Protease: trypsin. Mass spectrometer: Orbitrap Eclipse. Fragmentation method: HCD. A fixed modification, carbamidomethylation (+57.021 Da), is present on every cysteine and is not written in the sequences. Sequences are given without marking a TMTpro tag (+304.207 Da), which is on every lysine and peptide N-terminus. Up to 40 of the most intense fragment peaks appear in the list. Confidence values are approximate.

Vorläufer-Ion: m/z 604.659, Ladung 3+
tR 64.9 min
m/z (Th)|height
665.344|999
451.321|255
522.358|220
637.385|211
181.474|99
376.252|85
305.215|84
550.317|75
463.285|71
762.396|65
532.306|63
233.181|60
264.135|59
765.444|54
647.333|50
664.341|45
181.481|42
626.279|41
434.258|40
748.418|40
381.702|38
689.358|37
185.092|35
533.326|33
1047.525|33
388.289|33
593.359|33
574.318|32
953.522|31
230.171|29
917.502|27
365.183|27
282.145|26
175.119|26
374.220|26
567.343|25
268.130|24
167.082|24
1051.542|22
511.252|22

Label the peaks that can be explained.
y1 +K = 451.321; y2 +A = 522.358; y3 +D = 637.385; y4 +Q = 765.444; y6 +ST = 953.522; y8++ +PP = 574.318; b1 +A = 376.252; b2 +S = 463.285; b3 +S = 550.317; b4 +D = 665.344; b5 +P = 762.396; b8 +PST = 1047.525; y4-NH3 = 748.418; y4-H2O++ = 374.220; b3-H2O = 532.306; b4-H2O = 647.333; internal PS-H2O = 167.082; internal PS = 185.092; internal PPS-H2O = 264.135; internal PPS = 282.145; internal PPSTQ = 511.252; internal PPSTQD = 626.279; cleaved tag = 305.215

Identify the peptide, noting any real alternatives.
  ASSDPPSTQDAK, secure

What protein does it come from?
Calcium/calmodulin-dependent protein kinase type IV (Camk4, P08414, Mus musculus), residues 351 to 362.